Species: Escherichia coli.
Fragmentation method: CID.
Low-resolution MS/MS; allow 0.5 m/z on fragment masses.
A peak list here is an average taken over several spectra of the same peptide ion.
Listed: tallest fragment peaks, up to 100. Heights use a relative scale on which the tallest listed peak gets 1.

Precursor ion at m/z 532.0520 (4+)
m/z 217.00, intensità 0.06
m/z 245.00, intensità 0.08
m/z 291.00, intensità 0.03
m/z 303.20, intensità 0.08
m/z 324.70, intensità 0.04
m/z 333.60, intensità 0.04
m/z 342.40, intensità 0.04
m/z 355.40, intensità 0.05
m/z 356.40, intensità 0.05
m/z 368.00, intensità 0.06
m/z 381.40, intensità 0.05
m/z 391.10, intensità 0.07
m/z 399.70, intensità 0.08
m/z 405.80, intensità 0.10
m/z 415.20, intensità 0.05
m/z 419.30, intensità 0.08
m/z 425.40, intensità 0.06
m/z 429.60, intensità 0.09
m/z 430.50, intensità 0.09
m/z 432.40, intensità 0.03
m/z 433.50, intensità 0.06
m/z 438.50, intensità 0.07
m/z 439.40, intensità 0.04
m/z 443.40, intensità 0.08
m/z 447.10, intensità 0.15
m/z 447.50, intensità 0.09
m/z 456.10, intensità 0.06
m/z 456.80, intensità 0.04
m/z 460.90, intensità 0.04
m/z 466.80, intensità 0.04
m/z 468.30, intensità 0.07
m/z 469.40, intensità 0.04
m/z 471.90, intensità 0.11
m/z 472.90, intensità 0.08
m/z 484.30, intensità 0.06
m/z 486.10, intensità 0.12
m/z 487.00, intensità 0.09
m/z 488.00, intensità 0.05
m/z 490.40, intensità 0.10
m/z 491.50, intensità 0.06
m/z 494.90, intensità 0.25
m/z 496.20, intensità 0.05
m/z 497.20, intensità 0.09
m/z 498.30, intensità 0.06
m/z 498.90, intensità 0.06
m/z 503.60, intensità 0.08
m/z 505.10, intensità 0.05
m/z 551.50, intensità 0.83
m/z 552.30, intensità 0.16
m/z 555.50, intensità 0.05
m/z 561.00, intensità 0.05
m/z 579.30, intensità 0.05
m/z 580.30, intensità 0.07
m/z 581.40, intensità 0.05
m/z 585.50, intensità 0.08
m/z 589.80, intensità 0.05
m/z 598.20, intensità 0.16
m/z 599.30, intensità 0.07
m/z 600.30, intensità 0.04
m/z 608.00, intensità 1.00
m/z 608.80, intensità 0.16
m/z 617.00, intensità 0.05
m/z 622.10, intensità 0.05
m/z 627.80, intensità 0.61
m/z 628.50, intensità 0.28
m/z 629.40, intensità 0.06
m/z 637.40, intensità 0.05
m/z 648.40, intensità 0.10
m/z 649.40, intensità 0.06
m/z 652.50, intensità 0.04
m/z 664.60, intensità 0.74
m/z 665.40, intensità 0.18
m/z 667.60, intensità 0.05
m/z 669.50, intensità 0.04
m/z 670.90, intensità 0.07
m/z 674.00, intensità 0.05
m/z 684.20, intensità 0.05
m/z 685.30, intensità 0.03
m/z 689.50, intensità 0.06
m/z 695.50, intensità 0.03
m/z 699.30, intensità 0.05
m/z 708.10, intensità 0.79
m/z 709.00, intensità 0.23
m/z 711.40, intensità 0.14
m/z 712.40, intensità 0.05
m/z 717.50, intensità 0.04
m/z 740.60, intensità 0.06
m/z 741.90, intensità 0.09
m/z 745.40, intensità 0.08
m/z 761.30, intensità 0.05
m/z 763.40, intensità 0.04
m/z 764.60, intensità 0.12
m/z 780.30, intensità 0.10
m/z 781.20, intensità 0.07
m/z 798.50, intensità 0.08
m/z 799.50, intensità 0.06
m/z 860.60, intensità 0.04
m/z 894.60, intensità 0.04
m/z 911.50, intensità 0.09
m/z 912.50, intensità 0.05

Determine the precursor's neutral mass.
First m/z − 1.00728, then × 4: 2124.179 Da.

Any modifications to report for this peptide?
None.

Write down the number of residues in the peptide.
Length: 18 residues.

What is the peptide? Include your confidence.
DEKPQLSLLLQVLTDEKR, 0.99

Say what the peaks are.
* 245.00 = b2
* 303.20 = y2
* 405.80 = y10^3+
* 432.40 = y3
* 494.90 = y8^2+
* 551.50 = y9^2+
* 598.20 = b5
* 599.30 = b5 M+1
* 608.00 = y10^2+
* 627.80 = y16^3+
* 648.40 = y5
* 664.60 = y11^2+
* 708.10 = y12^2+
* 711.40 = b6
* 712.40 = b6 M+1
* 764.60 = y13^2+
* 798.50 = b7
* 860.60 = y7
* 911.50 = b8
* 912.50 = b8 M+1